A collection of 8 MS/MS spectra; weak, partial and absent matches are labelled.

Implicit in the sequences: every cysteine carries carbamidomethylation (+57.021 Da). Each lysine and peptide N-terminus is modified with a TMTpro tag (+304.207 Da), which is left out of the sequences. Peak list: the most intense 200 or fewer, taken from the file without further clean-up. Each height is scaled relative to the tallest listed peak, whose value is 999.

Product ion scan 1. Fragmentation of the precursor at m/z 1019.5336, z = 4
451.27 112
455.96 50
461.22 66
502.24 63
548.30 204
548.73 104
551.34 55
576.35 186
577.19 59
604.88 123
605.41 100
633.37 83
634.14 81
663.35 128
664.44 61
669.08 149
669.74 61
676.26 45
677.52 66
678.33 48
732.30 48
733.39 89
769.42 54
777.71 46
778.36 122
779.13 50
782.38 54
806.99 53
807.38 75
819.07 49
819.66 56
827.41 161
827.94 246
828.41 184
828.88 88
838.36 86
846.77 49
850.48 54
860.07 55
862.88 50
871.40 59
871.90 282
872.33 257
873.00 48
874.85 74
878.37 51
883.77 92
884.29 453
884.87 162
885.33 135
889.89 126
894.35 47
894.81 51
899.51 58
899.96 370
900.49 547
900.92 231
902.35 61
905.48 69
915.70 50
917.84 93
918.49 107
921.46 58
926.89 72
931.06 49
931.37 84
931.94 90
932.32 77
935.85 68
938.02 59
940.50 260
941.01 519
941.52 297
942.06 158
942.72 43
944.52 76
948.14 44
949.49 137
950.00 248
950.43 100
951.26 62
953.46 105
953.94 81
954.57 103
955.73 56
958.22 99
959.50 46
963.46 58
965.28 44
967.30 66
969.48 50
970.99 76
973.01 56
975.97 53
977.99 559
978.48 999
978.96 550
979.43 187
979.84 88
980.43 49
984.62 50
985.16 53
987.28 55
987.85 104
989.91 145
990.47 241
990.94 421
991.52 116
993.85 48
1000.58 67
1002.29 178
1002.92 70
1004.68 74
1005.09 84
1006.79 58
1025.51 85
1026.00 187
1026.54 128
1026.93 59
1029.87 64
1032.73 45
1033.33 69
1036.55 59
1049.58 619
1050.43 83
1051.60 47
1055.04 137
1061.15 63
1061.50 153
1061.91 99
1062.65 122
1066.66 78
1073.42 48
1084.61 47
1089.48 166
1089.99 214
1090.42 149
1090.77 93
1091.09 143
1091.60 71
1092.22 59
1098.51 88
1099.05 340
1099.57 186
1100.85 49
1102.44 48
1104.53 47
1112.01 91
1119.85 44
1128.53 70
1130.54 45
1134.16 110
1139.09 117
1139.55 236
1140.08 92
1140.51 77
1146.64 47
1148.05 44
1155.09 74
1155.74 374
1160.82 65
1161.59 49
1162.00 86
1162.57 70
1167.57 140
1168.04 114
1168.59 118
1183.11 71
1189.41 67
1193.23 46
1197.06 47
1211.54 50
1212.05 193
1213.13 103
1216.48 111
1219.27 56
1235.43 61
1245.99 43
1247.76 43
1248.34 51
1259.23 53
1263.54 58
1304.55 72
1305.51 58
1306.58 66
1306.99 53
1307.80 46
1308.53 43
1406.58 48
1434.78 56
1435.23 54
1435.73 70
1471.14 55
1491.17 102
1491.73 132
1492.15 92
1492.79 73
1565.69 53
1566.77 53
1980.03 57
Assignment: NMITGTSQADCAVLIVAAGVGEFEAGISKN[+0.9840]GQTR (confidence 85%) or something else (confidence 15%)
Matched intensity: 20%
Backbone bonds with an ion: 15 of 33
Fragment matches: 461.22 [y(4)], 548.30 [y(7)²⁺], 576.35 [y(5)], 577.19 [y(5) isotope], 604.88 [y(8)²⁺ or b(9)²⁺], 633.37 [y(9)²⁺], 663.35 [b(3)], 664.44 [b(3) isotope], 669.08 [y(10)²⁺], 884.29 [b(14)²⁺], 899.96 [y(14)²⁺], 918.49 [y(24)³⁺], 949.49 [y(15)²⁺], 978.48 [y(16)²⁺], 1026.00 [b(17)²⁺], 1061.50 [b(18)²⁺], 1089.48 [b(19)²⁺ or y(19)-H2O²⁺], 1099.05 [y(19)²⁺], 1139.55 [b(20)²⁺], 1167.57 [b(21)²⁺], 1212.05 [y(21)²⁺], 1491.17 [b(27)²⁺]

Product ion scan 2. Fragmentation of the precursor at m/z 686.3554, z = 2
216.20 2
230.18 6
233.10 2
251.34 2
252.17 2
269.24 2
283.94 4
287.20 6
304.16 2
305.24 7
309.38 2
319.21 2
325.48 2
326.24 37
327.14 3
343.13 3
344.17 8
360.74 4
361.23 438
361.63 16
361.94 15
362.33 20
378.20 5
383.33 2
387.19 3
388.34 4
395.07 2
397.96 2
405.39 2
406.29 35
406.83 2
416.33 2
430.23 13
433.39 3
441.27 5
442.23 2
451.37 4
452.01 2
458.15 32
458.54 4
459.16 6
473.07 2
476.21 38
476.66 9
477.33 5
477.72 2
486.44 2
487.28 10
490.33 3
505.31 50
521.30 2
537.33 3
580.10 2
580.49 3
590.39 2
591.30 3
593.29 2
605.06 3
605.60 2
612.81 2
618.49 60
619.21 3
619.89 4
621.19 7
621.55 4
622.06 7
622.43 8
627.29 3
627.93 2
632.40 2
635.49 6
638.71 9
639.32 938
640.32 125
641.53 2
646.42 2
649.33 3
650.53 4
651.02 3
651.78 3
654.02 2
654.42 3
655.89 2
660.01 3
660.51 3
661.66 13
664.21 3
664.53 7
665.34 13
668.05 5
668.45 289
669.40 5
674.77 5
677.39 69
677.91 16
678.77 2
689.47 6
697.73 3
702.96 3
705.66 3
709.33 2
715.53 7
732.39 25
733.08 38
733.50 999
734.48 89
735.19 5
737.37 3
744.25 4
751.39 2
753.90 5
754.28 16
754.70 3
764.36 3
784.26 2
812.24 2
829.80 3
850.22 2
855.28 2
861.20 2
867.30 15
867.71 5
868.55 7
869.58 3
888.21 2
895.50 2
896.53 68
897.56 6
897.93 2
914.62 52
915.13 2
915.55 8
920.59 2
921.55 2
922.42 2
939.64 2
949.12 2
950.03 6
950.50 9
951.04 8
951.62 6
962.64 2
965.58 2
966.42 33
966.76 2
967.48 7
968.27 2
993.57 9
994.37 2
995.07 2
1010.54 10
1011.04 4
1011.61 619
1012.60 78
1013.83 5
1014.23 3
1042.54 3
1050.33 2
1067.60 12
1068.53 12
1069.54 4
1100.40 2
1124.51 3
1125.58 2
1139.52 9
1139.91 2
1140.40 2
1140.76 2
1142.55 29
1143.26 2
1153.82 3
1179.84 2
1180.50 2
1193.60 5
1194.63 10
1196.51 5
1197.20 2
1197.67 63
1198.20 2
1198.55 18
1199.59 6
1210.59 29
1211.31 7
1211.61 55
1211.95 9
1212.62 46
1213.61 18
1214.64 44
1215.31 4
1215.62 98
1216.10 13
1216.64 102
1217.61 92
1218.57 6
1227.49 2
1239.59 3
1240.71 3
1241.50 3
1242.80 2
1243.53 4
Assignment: TVIDYN[+0.9840]GER (confidence 90%)
Matched intensity: 69%
Backbone bonds with an ion: 7 of 8
Fragment matches: 361.23 [y(3)], 406.29 [b(1)], 458.15 [y(4)-H2O], 476.21 [y(4)], 505.31 [b(2)], 618.49 [b(3)], 639.32 [y(5)], 640.32 [y(5) isotope], 677.39 [p-H2O²⁺], 733.50 [b(4)], 734.48 [b(4) isotope], 896.53 [b(5)], 897.56 [b(5) isotope], 966.42 [y(8)], 1011.61 [b(6)], 1012.60 [b(6) isotope], 1197.67 [b(8)]

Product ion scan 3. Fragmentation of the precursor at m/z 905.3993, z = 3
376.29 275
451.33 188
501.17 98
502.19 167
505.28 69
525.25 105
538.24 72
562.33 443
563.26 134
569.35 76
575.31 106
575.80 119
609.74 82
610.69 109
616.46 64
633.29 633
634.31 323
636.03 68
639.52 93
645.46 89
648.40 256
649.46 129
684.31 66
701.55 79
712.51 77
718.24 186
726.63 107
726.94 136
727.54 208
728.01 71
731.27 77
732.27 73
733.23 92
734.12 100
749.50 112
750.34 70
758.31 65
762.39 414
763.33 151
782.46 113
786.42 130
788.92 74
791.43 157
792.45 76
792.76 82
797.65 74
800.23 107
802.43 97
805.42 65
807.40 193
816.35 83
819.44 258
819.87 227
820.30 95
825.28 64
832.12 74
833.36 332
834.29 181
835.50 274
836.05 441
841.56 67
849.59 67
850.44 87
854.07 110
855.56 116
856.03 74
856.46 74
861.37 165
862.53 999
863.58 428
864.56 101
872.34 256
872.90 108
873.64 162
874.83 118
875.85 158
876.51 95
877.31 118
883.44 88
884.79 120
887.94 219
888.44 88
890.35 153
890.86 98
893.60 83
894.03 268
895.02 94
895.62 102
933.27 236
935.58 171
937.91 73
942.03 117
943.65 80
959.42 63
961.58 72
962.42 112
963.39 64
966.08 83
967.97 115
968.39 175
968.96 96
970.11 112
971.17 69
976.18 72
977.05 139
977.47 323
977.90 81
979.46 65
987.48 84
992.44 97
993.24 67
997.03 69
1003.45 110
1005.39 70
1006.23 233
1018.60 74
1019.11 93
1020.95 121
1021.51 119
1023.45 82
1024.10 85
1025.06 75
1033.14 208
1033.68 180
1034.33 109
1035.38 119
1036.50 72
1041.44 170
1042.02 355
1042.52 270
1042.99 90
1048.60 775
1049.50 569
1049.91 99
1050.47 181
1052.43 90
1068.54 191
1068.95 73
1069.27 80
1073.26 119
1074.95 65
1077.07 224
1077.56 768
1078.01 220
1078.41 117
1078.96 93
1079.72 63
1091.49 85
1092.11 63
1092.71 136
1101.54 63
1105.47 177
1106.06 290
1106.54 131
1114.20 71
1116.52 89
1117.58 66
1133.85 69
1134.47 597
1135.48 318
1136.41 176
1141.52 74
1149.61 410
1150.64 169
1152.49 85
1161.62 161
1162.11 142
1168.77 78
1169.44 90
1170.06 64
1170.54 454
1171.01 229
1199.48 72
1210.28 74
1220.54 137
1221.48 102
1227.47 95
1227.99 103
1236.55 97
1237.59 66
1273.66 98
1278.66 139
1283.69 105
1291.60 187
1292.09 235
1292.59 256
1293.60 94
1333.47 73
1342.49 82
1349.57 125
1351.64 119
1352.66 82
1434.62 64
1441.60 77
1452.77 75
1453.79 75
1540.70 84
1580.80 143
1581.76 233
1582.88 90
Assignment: DN[+0.9840]LTLWTSDTQGDEAEAGEGGEN (confidence 95%)
Matched intensity: 31%
Backbone bonds with an ion: 17 of 22
Fragment matches: 376.29 [y(4)], 505.28 [y(5)], 562.33 [y(6)], 563.26 [y(6) isotope], 633.29 [y(7)], 634.31 [y(7) isotope], 648.40 [b(3)], 649.46 [b(3) isotope], 749.50 [b(4)], 750.34 [b(4) isotope], 762.39 [y(8)], 763.33 [y(8) isotope], 816.35 [y(9)-NH3], 819.44 [b(12)²⁺], 833.36 [y(9)], 834.29 [y(9) isotope], 862.53 [b(5)], 863.58 [b(5) isotope], 962.42 [y(10)], 963.39 [y(10) isotope], 977.05 [b(15)²⁺], 1048.60 [b(6)], 1049.50 [b(6) isotope], 1077.07 [b(17)²⁺], 1134.47 [y(12)], 1135.48 [y(12) isotope], 1149.61 [b(7)], 1150.64 [b(7) isotope], 1170.06 [b(19)²⁺], 1291.60 [b(22)²⁺], 1351.64 [b(9)], 1352.66 [b(9) isotope], 1452.77 [b(10)], 1453.79 [b(10) isotope], 1580.80 [b(11)]

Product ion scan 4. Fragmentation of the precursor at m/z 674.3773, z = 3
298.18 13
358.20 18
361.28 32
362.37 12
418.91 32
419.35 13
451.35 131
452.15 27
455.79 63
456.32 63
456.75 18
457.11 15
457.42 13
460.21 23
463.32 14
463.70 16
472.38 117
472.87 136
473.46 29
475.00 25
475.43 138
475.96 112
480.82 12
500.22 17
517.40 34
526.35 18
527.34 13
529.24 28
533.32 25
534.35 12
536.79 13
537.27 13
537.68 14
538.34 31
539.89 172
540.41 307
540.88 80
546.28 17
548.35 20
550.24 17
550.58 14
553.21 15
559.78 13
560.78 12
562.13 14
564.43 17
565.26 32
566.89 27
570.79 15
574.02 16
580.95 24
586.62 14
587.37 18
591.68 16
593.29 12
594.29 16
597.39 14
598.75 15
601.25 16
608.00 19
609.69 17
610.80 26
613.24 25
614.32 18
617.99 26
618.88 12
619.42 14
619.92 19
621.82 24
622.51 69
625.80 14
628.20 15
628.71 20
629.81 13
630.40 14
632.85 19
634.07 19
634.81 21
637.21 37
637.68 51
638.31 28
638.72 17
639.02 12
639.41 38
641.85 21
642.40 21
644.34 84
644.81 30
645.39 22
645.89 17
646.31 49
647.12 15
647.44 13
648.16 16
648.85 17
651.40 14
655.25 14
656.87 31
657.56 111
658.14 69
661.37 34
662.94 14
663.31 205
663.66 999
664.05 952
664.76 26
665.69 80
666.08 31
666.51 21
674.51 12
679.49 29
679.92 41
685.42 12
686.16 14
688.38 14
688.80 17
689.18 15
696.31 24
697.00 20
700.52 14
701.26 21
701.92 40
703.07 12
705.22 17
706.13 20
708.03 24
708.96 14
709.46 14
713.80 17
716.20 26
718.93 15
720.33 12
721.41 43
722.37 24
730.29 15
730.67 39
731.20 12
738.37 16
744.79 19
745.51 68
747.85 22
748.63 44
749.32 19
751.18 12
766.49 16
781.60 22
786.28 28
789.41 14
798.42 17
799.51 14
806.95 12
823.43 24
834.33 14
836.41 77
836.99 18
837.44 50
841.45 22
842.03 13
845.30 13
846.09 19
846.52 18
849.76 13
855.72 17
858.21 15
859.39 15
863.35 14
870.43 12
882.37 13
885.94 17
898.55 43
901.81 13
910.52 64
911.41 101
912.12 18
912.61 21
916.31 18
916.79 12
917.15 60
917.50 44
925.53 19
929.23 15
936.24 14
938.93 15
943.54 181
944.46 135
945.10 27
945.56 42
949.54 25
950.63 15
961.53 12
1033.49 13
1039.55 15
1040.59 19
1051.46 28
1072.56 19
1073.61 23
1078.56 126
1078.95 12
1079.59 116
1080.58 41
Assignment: AVFVDLEPTVIDEIR[+0.9840] (confidence 30%) or something else (confidence 70%)
Fragment matches: 472.38 [y(8)²⁺], 475.43 [b(2)], 533.32 [y(4)], 539.89 [b(7)²⁺], 622.51 [b(3)], 646.31 [y(5)], 647.12 [y(5) isotope], 721.41 [b(4)], 722.37 [b(4) isotope], 745.51 [y(6)], 943.54 [y(8)], 944.46 [y(8) isotope], 949.54 [b(6)], 950.63 [b(6) isotope], 1078.56 [b(7)]

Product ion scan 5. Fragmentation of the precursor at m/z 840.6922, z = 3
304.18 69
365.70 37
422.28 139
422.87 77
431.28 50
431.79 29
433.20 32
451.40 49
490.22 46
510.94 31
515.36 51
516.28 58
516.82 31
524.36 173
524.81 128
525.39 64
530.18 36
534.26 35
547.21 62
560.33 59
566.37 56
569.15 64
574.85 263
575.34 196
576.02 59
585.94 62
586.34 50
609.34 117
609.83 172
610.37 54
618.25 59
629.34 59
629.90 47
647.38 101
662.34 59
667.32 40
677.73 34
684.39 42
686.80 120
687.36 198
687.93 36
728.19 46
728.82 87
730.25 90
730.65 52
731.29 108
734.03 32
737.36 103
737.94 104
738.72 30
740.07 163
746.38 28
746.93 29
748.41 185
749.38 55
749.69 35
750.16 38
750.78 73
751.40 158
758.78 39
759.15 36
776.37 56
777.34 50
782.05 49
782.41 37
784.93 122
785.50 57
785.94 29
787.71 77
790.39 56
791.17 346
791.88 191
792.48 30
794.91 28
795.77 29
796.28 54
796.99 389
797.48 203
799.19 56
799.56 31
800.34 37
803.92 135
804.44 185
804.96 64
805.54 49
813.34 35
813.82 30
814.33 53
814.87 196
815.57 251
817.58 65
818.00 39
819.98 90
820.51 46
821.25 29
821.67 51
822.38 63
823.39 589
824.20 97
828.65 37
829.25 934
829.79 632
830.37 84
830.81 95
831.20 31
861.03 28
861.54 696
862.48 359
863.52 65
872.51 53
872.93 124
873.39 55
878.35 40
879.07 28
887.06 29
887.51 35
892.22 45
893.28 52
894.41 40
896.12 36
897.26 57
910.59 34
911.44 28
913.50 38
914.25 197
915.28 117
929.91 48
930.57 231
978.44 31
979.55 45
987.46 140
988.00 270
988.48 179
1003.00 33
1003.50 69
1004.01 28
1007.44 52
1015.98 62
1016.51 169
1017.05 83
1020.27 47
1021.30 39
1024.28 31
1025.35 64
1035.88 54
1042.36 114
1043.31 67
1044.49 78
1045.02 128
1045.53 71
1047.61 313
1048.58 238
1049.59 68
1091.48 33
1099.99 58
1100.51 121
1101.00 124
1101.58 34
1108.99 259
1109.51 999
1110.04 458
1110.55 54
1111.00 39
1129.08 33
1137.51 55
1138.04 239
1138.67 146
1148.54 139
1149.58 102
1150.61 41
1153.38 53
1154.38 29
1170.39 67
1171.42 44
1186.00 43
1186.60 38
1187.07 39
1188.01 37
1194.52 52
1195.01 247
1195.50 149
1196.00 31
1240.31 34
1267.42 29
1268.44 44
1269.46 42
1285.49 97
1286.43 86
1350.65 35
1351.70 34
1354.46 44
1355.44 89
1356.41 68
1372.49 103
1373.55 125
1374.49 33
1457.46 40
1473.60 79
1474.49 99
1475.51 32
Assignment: DNLTLWTSDQQDDDGGEGNN, carrying a sodium ion in place of a proton (+21.982 Da) at an undetermined site (confidence 40%) or something else (confidence 60%)
Fragment matches: 304.18 [y(3)], 433.20 [y(4)], 490.22 [y(5)], 534.26 [b(2)], 547.21 [y(6)], 647.38 [b(3)], 662.34 [y(7)], 740.07 [b(10)²⁺], 748.41 [b(4)], 749.38 [b(4) isotope], 799.19 [y(8)], 803.92 [b(11)²⁺], 861.54 [b(5) or b(12)²⁺], 914.25 [y(9)], 915.28 [y(9) isotope], 987.46 [b(14)²⁺], 1042.36 [y(10)], 1043.31 [y(10) isotope], 1047.61 [b(6)], 1048.58 [b(6) isotope], 1108.99 [b(17)²⁺], 1148.54 [b(7)], 1149.58 [b(7) isotope], 1170.39 [y(11)], 1171.42 [y(11) isotope], 1195.01 [b(19)²⁺], 1285.49 [y(12)], 1286.43 [y(12) isotope], 1350.65 [b(9)], 1351.70 [b(9) isotope], 1372.49 [y(13)], 1473.60 [y(14)]

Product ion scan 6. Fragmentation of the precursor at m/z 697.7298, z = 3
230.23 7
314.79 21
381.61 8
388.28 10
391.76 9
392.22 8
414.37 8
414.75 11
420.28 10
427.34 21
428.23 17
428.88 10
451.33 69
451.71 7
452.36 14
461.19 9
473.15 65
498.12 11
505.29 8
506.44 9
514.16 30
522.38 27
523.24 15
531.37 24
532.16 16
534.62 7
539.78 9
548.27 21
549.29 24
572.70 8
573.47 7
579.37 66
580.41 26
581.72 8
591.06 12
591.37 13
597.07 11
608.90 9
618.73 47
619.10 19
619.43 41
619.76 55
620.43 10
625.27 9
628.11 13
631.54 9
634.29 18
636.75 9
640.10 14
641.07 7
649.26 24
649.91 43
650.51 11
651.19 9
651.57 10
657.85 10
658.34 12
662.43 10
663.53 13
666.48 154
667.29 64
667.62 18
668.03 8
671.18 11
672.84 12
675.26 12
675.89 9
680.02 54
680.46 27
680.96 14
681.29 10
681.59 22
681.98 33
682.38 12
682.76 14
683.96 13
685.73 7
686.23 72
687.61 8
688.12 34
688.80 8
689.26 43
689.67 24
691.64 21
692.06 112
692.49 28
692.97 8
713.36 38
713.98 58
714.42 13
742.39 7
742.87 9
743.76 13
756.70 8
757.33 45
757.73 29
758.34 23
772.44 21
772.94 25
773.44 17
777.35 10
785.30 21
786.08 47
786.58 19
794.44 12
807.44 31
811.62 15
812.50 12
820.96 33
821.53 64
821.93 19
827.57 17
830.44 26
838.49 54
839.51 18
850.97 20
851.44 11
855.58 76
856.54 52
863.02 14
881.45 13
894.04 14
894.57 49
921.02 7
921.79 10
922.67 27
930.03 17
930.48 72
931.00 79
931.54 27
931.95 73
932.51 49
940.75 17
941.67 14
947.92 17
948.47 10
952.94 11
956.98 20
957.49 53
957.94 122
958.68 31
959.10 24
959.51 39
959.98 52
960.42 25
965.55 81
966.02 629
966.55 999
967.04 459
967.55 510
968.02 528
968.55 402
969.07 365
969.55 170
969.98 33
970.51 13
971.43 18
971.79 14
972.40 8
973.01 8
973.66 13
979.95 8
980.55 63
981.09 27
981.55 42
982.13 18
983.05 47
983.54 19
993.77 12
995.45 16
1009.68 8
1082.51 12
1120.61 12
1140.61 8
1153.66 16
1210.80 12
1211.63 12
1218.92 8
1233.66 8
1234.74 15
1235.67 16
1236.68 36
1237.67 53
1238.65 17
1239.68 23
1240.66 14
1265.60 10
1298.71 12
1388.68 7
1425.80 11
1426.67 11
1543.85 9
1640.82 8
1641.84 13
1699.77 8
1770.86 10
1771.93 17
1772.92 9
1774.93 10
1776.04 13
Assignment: SRPPLPGSGGSQSGAK (confidence 90%)
Matched intensity: 10%
Backbone bonds with an ion: 6 of 15
Fragment matches: 451.33 [y(1)], 522.38 [y(2)], 531.37 [b(2)-NH3], 548.27 [b(2)], 579.37 [y(3)], 580.41 [y(3) isotope], 666.48 [y(4)], 667.29 [y(4) isotope], 692.06 [p-H2O³⁺], 713.36 [b(12)²⁺], 772.44 [y(14)²⁺], 820.96 [b(15)²⁺], 838.49 [b(5)-NH3], 839.51 [b(5)-NH3 isotope], 855.58 [b(5)], 856.54 [b(5) isotope], 1236.68 [y(11)]

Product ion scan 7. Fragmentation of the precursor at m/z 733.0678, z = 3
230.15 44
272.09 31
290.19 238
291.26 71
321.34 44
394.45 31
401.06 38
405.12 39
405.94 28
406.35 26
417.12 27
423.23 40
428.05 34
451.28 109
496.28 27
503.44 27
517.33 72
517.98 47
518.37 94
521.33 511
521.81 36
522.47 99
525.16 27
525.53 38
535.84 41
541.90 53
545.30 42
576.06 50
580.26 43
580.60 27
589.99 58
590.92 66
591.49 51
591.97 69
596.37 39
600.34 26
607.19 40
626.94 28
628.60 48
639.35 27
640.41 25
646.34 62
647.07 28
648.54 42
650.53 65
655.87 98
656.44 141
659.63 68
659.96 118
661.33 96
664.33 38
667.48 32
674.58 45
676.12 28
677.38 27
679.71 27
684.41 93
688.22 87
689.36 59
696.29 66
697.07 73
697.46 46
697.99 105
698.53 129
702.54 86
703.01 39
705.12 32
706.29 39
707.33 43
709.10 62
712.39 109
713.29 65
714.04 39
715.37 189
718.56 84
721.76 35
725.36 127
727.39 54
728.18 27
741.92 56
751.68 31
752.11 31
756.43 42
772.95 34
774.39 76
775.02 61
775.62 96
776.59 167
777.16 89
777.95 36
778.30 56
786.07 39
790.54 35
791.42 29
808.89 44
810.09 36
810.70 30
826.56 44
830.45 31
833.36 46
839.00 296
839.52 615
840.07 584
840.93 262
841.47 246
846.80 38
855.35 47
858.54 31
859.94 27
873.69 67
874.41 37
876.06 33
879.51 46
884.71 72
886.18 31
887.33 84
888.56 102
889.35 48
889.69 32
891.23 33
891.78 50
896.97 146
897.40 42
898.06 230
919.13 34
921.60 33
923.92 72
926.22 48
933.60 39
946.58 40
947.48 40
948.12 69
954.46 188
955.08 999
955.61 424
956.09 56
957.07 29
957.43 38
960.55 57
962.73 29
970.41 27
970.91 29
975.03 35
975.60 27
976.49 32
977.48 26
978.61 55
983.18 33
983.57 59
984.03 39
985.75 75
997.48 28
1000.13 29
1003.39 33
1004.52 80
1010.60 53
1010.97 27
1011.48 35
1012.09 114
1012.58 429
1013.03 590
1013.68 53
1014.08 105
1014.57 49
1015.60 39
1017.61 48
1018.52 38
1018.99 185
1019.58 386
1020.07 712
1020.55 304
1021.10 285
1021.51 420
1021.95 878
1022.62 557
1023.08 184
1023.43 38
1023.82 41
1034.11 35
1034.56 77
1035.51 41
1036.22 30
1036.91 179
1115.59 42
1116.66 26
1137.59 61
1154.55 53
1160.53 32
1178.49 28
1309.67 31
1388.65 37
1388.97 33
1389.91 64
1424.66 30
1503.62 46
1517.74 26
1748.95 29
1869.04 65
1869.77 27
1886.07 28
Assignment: not identified

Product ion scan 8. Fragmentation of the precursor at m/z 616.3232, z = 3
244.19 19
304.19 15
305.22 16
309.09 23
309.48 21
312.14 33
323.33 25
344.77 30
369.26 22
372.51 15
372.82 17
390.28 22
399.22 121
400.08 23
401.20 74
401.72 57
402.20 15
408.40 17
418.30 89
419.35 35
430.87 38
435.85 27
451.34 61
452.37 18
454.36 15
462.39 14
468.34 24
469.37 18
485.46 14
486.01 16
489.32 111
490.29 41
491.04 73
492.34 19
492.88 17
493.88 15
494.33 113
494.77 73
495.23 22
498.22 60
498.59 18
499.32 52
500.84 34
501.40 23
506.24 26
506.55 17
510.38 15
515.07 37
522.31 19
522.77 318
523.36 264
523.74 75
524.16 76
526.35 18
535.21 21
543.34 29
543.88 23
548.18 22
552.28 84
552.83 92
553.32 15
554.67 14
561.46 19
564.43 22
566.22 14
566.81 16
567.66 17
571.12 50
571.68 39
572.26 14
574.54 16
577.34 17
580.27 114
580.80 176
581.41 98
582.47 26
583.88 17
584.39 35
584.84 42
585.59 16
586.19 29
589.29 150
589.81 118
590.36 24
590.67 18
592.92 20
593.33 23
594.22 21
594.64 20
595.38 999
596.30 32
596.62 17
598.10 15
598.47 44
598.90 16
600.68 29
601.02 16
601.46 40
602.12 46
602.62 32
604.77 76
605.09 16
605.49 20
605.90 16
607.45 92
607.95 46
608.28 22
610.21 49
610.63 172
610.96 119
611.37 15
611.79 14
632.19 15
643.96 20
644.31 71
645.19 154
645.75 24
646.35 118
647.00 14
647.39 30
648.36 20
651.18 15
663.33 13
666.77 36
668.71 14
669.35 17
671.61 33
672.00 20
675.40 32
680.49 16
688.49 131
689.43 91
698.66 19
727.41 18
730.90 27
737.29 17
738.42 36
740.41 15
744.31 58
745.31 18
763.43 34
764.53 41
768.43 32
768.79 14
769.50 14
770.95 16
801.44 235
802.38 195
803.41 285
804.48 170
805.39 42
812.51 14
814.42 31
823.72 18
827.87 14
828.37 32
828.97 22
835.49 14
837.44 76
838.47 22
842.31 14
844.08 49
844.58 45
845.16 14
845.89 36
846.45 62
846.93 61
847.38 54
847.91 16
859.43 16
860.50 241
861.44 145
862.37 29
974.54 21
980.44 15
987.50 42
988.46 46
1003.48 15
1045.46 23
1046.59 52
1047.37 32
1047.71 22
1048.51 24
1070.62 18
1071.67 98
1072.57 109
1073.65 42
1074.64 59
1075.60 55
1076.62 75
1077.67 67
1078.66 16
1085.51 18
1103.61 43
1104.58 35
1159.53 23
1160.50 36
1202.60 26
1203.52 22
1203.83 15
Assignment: LAQAN[+0.9840]GWGVM[+15.9949]VSHR (confidence 99%)
Matched intensity: 30%
Backbone bonds with an ion: 11 of 13
Fragment matches: 312.14 [y(2)], 390.28 [a(1)], 399.22 [y(3)], 400.08 [y(3) isotope], 418.30 [b(1)], 419.35 [b(1) isotope], 489.32 [b(2)], 490.29 [b(2) isotope], 494.33 [y(8)²⁺], 498.22 [y(4)], 522.77 [y(9)²⁺], 552.28 [b(8)²⁺], 580.27 [y(10)²⁺], 610.63 [p-H2O³⁺], 645.19 [y(5)], 688.49 [b(4)], 744.31 [y(6)], 745.31 [y(6) isotope], 801.44 [y(7)], 803.41 [b(5)], 804.48 [b(5) isotope], 860.50 [b(6)], 861.44 [b(6) isotope], 987.50 [y(8)], 1046.59 [b(7)], 1103.61 [b(8)], 1104.58 [b(8) isotope], 1159.53 [y(10)], 1202.60 [b(9)], 1203.52 [b(9) isotope]

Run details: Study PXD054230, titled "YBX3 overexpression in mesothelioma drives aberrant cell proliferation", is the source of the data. Organism of origin: Homo sapiens. The sample: material: cultured cells; mixed conditions: mesothelioma patient-derived cell lines 7T, 8T, 13T and healthy primary control cells. Proteins were digested with trypsin. The spectra come from Orbitrap Fusion Lumos, and fragmentation was by CID. MS2 resolution: low (0.5 m/z tolerance).